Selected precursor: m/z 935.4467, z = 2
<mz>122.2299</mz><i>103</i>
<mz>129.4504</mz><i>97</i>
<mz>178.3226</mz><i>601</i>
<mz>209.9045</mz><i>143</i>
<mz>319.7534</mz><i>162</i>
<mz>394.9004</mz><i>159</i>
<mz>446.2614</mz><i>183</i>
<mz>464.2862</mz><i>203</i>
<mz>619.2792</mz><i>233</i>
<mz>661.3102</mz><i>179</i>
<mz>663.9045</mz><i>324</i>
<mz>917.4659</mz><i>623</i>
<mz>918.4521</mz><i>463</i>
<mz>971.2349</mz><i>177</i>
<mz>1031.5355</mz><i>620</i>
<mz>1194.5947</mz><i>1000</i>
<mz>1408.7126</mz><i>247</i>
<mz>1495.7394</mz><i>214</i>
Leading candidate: MADGSTLYLTNEQGELK, strong, 90%
Bond coverage: 6 of 16 | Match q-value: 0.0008
Fragment ions:
446.2614  y4
918.4521  y8
1031.5355  y9
1194.5947  y10
1408.7126  y12
1495.7394  y13

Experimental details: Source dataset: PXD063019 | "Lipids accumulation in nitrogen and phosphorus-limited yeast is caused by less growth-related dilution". Organisms in this study: Yarrowia lipolytica and Rhodotorula toruloides. The sample: strain: IFO0880; material: cells; method: label-free data-dependent acquisition, Orbitrap Fusion Lumos. Protease: trypsin. For these spectra the fragmentation method was HCD.